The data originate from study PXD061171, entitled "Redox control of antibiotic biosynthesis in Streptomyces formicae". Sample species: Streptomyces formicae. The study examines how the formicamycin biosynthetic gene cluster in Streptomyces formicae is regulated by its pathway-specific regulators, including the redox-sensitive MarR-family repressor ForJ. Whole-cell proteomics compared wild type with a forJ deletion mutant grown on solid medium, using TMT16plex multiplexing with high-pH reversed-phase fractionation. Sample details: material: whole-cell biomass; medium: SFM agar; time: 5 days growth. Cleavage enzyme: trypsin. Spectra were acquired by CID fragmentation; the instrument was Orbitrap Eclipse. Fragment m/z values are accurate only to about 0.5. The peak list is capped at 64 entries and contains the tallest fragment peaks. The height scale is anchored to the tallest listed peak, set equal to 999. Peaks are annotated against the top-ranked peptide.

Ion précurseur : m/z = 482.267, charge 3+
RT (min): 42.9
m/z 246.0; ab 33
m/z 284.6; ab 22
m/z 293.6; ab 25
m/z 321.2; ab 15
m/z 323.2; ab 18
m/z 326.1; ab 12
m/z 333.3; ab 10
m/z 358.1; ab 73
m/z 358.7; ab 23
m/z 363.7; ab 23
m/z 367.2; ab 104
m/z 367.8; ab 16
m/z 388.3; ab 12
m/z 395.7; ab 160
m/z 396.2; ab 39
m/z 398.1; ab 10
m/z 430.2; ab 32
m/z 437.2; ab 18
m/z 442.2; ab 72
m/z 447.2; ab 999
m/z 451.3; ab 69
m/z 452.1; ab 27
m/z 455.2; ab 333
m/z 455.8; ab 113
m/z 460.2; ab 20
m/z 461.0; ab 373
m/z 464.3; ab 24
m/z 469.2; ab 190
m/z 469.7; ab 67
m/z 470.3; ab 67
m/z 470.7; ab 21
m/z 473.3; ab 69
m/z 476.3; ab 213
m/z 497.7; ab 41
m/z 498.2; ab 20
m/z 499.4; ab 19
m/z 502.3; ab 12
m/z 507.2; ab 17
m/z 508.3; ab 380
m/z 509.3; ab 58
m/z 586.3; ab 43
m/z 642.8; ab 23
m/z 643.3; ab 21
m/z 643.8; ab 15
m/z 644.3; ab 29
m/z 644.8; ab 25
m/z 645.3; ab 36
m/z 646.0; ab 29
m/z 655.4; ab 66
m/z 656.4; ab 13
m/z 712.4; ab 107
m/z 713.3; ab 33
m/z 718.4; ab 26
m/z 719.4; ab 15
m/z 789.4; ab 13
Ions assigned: 451.3 = y1 +K[TMTpro]; 508.3 = y2 +G; 655.4 = y3 +F; 712.4 = y4 +G; 442.2 = b1 +[TMTpro]-H; 586.3 = b3 +GS; 293.6 = b3 2+; 367.2 = b4 2+ +M[Oxidation]; 395.7 = b5 2+ +G; 469.2 = b6 2+ +F; 497.7 = b7 2+ +G; 476.3 = prec-H2O 3+; 452.1 = y1 M+1; 509.3 = y2 M+1; 656.4 = y3 M+1; 713.3 = y4 M+1
Best hit: [TMTpro]-HGSM[Oxidation]GFGK[TMTpro]
P(correct): 99%
PTMs: a TMTpro tag on the N-terminus, oxidation on M4 and a TMTpro tag on K8
Theoretical neutral mass: 1443.7790 Da
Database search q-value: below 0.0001
Observed mass: 1443.779 Da